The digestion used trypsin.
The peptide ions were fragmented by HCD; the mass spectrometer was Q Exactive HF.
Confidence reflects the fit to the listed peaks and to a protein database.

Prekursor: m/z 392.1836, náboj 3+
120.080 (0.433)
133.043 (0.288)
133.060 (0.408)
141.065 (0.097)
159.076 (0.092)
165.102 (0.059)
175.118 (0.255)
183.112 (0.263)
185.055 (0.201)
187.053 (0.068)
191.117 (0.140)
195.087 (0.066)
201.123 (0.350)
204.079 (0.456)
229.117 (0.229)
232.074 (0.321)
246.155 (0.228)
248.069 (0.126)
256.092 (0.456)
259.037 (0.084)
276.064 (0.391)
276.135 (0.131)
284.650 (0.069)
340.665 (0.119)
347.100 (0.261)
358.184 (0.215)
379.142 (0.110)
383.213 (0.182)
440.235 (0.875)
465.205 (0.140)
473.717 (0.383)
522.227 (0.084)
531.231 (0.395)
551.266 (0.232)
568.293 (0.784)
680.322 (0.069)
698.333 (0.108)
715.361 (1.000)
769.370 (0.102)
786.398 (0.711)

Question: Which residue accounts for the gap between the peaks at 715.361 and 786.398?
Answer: Measured gap 71.037 versus residue mass 71.037: a match to alanine (A).

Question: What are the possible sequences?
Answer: LDC[Carbamidomethyl]AFQGHAR (confidence 99%)

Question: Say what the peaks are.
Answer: {"175.12": "y1 +R", "246.16": "y2 +A", "383.21": "y3 +H", "440.24": "y4 +G", "568.29": "y5 +Q", "284.65": "y5 2+", "715.36": "y6 +F", "358.18": "y6 2+", "786.40": "y7 +A", "473.72": "y8 2+ +C[Carbamidomethyl]", "531.23": "y9 2+ +D", "229.12": "b2 +LD", "551.27": "y5-NH3", "276.14": "y5-NH3 2+", "698.33": "y6-NH3", "769.37": "y7-NH3", "522.23": "y9-H2O 2+", "201.12": "a2", "195.09": "internal GH", "204.08": "internal C[Carbamidomethyl]A-CO", "232.07": "internal C[Carbamidomethyl]A", "248.07": "internal DC[Carbamidomethyl]-CO", "276.06": "internal DC[Carbamidomethyl]", "347.10": "internal DC[Carbamidomethyl]A", "379.14": "internal C[Carbamidomethyl]AF", "120.08": "imm F", "133.04": "imm C(cam)"}

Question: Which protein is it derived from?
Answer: CoA-binding protein (NVIE_003120, A0A060HMT2), residues 389 to 398.

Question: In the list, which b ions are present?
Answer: b2.

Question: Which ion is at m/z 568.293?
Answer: m/z 568.293, ion y5, the last 5 residues (QGHAR), charge 1+.